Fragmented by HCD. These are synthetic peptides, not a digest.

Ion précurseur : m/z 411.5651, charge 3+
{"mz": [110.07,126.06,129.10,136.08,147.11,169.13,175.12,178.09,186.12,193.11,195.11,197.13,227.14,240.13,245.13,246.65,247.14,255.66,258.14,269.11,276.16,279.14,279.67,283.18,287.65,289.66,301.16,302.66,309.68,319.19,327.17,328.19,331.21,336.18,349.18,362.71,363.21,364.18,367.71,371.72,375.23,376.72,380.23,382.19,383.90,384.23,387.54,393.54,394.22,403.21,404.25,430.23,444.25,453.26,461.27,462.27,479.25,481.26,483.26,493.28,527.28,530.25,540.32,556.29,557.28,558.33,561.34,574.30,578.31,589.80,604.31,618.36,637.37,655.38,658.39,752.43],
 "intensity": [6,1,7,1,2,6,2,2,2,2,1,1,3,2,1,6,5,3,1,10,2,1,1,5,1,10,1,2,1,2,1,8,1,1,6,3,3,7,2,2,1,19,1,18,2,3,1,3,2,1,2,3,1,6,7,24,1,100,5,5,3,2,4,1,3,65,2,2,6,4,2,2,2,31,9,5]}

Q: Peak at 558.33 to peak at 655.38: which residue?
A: The match is proline (P): gap 97.05, residue mass 97.05.

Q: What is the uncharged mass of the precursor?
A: By the relation M = (m/z − 1.00728) × 3, M is 1231.673 Da.

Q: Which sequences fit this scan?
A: HMLVPPPGKEK
Certainty: 99%

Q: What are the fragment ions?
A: 110.07 [immonium H], 129.10 [y1-H2O], 147.11 [y1], 169.13 [int VP-CO], 186.12 [int GK], 195.11 [int PP], 197.13 [int VP], 245.13 [int ML], 258.14 [y2-H2O], 269.11 [b2], 276.16 [y2], 279.67 [y5²⁺], 283.18 [int PGK], 289.66 [b5²⁺], 319.19 [y6-H2O²⁺], 328.19 [y6²⁺], 364.18 [b3-H2O], 367.71 [y7-H2O²⁺], 376.72 [y7²⁺], 382.19 [b3], 404.25 [y3], 453.26 [a4], 461.27 [y4], 481.26 [b4], 540.32 [y5-H2O], 558.33 [y5], 578.31 [b5], 637.37 [y6-H2O], 655.38 [y6], 752.43 [y7]

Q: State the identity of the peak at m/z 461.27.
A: The peak at m/z 461.27 is the ion y4, which here means the last 4 residues (GKEK), charge 1+.

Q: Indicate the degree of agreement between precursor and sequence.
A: m/z (calc) = 411.5655; error = -1.0 ppm.

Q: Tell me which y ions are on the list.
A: y1, y2, y3, y4, y5, y6 and y7.

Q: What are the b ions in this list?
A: b2, b3, b4 and b5.